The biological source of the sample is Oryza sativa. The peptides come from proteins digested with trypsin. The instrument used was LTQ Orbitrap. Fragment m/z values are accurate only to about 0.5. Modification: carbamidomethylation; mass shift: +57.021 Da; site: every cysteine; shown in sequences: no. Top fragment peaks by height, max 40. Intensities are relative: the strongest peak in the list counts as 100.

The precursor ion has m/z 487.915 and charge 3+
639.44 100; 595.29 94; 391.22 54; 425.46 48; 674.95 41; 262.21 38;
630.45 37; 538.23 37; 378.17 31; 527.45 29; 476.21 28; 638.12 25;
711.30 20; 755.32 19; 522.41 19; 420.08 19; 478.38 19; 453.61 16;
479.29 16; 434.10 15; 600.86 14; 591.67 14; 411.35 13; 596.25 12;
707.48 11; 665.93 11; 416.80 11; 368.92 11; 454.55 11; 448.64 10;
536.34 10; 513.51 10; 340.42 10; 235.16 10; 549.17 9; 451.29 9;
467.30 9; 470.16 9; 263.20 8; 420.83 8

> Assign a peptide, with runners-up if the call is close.
LANHLGTCGFESR
P(correct): 99%

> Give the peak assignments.
262.21 (y2+), 378.17 (y6++), 391.22 (y3+), 425.46 (b8-H2O++), 527.45 (b10-H2O++), 536.34 (b10++), 538.23 (y4+), 595.29 (y5+), 596.25 (y5+ isotope), 600.86 (b11++), 639.44 (y11++), 674.95 (y12++), 707.48 (b7+), 755.32 (y6+)